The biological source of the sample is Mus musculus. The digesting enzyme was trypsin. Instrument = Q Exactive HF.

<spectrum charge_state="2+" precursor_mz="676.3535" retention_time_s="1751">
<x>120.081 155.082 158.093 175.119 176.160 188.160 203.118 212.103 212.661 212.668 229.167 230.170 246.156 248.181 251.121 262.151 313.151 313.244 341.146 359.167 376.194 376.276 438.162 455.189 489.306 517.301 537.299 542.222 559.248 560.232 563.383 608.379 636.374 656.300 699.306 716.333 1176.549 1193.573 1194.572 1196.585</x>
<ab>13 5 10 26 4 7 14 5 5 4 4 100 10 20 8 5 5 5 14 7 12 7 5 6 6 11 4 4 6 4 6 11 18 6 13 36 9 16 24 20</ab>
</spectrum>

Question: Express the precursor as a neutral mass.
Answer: 1350.692 Da, which is the difference m/z − 1.00728 multiplied by 2.

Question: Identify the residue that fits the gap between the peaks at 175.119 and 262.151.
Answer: The gap amounts to 87.032; the matching residue is serine (S) at residue mass 87.032.

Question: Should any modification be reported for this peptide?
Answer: Yes. To be listed: a TMT 6/10/11-plex tag on K3.

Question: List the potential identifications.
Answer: FMK[TMT6plex]PGGENSR
Posterior probability: 99%

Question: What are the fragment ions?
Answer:
175.12 → y1
262.15 → y2
376.19 → y3
716.33 → y7
537.30 → y8(2+)
636.37 → b3
158.09 → y1-NH3
359.17 → y3-NH3
699.31 → y7-NH3
251.12 → a2
608.38 → a3
212.10 → int PGG
341.15 → int PGGE
455.19 → int PGGEN
542.22 → int PGGENS
120.08 → immonium F
230.17 → cleaved tag

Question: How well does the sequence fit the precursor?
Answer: Since the calculated m/z is 676.3531, the error works out to +0.5 ppm.

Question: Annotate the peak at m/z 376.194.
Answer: m/z: 376.194 | Ion: y3 | Description: the last 3 residues (NSR), charge 1+

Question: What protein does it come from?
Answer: Sterol carrier protein 2 (Scp2, P32020), residues 24 to 33.